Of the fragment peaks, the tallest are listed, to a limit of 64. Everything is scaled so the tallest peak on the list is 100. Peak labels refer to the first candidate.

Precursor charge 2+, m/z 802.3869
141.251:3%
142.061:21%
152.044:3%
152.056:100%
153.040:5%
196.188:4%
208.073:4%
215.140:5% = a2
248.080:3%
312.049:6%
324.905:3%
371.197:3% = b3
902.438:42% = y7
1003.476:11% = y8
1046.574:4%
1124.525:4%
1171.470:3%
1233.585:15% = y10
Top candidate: IEQTETPQMLEER, probable
Modifications: none
Chemical formula: C66H110N18O26S
Calculated monoisotopic mass: 1602.7559 Da
Precursor mass error: +2.1 ppm
Explained intensity: 32%
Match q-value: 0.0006
Protein match: DNA mismatch repair protein (msh-6, Q9N3T8)
Residues: 327-339
Taxon: Caenorhabditis elegans
Residues whose order the peaks leave open: I1-Q3, T4-E5, P7-R13

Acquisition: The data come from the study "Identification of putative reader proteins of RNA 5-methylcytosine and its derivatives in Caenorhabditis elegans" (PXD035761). Sample species: Caenorhabditis elegans. Sample conditions: material: whole worm lysate, RNA bait pulldown; time: gravid adult; medium: NGM plates with E. coli HB101. Proteins were digested with trypsin. Spectra from Q Exactive. Fragment peaks have been charge-reduced to 1+ wherever their charge could be determined.